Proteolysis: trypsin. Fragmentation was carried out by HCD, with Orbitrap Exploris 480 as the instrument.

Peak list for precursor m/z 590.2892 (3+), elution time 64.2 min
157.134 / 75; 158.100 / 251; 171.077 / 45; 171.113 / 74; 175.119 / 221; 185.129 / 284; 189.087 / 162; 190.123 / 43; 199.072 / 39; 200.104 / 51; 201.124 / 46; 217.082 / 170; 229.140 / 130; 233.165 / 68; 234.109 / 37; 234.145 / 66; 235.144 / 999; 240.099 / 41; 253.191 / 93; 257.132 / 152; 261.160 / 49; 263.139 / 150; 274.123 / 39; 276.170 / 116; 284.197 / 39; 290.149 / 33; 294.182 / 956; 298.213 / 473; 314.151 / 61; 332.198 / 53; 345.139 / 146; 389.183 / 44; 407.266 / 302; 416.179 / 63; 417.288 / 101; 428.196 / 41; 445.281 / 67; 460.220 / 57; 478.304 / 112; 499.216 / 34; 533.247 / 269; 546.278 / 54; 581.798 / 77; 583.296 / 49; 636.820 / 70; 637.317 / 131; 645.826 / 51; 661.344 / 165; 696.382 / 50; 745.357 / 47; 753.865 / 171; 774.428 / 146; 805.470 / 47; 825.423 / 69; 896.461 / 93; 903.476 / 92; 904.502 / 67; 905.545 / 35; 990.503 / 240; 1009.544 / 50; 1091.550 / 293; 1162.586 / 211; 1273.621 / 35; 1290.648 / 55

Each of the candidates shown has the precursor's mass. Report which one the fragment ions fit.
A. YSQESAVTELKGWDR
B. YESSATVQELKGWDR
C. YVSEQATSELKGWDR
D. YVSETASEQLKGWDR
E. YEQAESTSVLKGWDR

Choice C (YVSEQATSELKGWDR). How many b and y ions match? 6 for A, 6 for B, 15 for C, 9 for D and 5 for E.

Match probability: 99%
Peak assignments: 235.144: a2+, 1091.550: y9+, 533.247: y4+, 990.503: y8+, 175.119: y1+, 1162.586: y10+, 753.865: y13++, 217.082: SE internal, 661.344: y5+, 189.087: TS internal, 263.139: b2+, 345.139: SEQ internal, 774.428: y6+, 637.317: y11-NH3++, 903.476: y7+, 581.798: y10++, 636.820: y11-H2O++, 416.179: SEQA internal, 1290.648: y11+, 546.278: y9++, 200.104: QA internal, 645.826: y11++, 745.357: y13-NH3++, 171.077: TS-H2O internal, 199.072: SE-H2O internal, 1273.621: y11-NH3+, 290.149: y2+
Probably mixed in: AVLAELAEHAR/2 at m/z 590.33, with 171.113: b2+, 284.197: b3+, 583.296: y5+, 696.382: y6+, 825.423: y7+, 896.461: y8+, 1009.544: y9+